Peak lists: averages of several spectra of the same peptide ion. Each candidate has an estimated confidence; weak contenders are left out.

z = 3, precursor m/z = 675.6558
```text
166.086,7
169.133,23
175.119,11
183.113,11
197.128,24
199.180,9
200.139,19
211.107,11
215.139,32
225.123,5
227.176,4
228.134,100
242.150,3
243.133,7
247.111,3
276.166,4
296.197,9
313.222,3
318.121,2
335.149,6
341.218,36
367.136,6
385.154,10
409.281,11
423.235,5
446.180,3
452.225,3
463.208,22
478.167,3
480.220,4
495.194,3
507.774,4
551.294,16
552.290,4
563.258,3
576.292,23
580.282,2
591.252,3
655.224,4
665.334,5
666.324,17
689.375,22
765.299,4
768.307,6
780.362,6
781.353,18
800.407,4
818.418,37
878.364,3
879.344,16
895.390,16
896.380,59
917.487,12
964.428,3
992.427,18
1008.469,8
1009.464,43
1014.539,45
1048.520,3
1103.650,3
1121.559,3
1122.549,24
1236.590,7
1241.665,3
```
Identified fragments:
  1014.539 y8
  818.418 y6
  215.139 a2
  576.292 y4
  689.375 y5
  463.208 y3
  917.487 y7
  175.119 y1
  385.154 b3-H2O
  243.133 b2
  335.149 y2
  225.123 b2-H2O
  800.407 y6-H2O
  765.299 b6-H2O
  507.774 y8++
  446.180 y3-NH3
  318.121 y2-NH3
Possible sequences:
- ELC(+57.02)QN(+0.98)HN(+0.98)IPVELIQC(+57.02)R, probability 0.98
Explained intensity: 30% | From protein: PTS system galactitol-specific EIIB component (gatB, P37188) | Location: 25-40 | Taxon: Escherichia coli | Residues the ladder does not order: E1-L2, C3-I8

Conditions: Organism(s): Escherichia coli. Spectra were acquired by HCD fragmentation.